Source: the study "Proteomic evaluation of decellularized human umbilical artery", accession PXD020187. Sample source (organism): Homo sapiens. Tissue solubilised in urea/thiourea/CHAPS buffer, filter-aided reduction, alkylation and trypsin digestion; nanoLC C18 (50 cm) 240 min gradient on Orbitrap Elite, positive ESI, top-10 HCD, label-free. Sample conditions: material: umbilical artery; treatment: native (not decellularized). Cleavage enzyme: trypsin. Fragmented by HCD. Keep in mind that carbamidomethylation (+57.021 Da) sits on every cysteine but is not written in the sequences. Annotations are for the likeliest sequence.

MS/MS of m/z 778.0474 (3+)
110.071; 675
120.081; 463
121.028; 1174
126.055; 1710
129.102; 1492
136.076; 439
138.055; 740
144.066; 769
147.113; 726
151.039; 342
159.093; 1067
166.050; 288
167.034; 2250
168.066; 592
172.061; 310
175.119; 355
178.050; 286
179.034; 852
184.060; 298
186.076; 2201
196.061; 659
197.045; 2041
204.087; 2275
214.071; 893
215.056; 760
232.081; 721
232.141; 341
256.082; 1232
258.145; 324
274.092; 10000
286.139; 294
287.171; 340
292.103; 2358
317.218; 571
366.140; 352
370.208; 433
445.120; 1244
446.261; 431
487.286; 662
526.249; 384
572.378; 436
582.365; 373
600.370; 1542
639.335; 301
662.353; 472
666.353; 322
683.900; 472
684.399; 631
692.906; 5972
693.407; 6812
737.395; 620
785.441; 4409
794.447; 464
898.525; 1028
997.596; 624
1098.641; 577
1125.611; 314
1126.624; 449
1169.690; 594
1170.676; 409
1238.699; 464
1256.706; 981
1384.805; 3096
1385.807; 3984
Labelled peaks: 147.113 -> y_1; 317.218 -> y_3; 446.261 -> y_4; 785.441 -> y_7; 898.525 -> y_8; 997.596 -> y_9; 1098.641 -> y_10; 1169.690 -> y_11; 1256.706 -> y_12; 287.171 -> b_3; 487.286 -> b_5; 600.370 -> b_6; 1125.611 -> b_11; 1238.699 -> b_12; 129.102 -> y_1-18; 370.208 -> b_4-18; 582.365 -> b_6-18; 572.378 -> a_6; 138.055 -> oxonium HexNAc fragment; 144.066 -> oxonium HexNAc fragment; 168.066 -> oxonium HexNAc-2H2O; 186.076 -> oxonium HexNAc-H2O; 204.087 -> oxonium HexNAc; 274.092 -> oxonium NeuAc-H2O; 292.103 -> oxonium NeuAc; 366.140 -> oxonium HexHexNAc; 692.906 -> Y0^2; 794.447 -> Y1^2; 1384.805 -> Y0; 526.249 -> int(PEIEG); 639.335 -> int(PEIEGI); 693.407 -> Y0^2 isotope; 1385.807 -> Y0 isotope
Assignment: KSATVIPEIEGIK + O-linked sugar of composition HexNAc1Hex1NeuAc2 (+947.323 Da) (site open)
Conf.: 90%